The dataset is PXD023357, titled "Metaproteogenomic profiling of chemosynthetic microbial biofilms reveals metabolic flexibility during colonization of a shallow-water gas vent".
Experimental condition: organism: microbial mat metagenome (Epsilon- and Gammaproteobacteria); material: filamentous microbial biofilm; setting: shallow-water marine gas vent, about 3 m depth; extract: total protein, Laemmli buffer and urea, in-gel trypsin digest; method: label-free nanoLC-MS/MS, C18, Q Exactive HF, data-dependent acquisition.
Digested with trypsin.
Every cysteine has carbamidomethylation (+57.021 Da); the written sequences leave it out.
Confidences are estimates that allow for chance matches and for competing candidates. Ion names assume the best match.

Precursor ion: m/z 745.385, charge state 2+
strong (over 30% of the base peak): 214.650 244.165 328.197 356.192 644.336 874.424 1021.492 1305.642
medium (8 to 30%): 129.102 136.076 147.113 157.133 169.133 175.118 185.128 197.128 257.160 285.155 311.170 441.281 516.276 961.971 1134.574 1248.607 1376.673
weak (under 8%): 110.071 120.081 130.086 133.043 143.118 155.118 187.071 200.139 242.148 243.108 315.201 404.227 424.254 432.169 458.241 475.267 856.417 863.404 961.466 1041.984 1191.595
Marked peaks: [(120.08, "Imm-F"), (129.10, "y1-H2O"), (130.09, "y1-NH3"), (147.11, "y1"), (157.13, "a2"), (185.13, "b2"), (242.15, "b3"), (243.11, "int. AGGG"), (244.17, "y2"), (285.16, "int. GGGL"), (315.20, "y3"), (328.20, "a5"), (356.19, "b5"), (516.28, "y6"), (644.34, "y8"), (856.42, "y10-H2O"), (874.42, "y10"), (1021.49, "y11"), (1134.57, "y12"), (1191.60, "y13"), (1248.61, "y14"), (1305.64, "y15"), (1376.67, "y16")]
Leading candidate: LAGGGLFETGAGGSAPK
Posterior probability: 99%
PTMs: none | Chemical formula: C65H104N18O22 | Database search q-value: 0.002 | Termini: one end was not made by the enzyme | Stretches of unproven order: E8-T9, G10-A11, G12-S14